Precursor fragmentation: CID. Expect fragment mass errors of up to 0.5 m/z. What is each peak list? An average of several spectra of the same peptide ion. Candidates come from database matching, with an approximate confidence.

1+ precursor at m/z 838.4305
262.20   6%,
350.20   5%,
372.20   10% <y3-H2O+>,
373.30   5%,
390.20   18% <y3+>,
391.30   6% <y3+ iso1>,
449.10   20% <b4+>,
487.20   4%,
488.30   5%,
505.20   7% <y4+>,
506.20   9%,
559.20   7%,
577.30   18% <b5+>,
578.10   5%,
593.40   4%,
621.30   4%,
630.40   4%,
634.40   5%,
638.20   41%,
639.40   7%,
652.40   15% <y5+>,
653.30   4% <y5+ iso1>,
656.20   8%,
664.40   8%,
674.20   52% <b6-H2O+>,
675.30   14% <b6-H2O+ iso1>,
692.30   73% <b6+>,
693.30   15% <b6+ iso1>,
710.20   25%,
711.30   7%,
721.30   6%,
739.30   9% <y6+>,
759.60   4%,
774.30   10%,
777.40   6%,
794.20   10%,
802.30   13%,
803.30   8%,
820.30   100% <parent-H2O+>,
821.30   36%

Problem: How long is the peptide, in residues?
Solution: The peptide has 7 residues.

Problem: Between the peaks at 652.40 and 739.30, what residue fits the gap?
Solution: That is a gap of 86.90, so it matches serine (S) (residue mass 87.03).

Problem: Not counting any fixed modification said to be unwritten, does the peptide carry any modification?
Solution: No, none to report.

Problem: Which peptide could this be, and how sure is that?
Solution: {"VSFDKDK": "near certain"}

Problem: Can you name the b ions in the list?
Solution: b4, b5 and b6.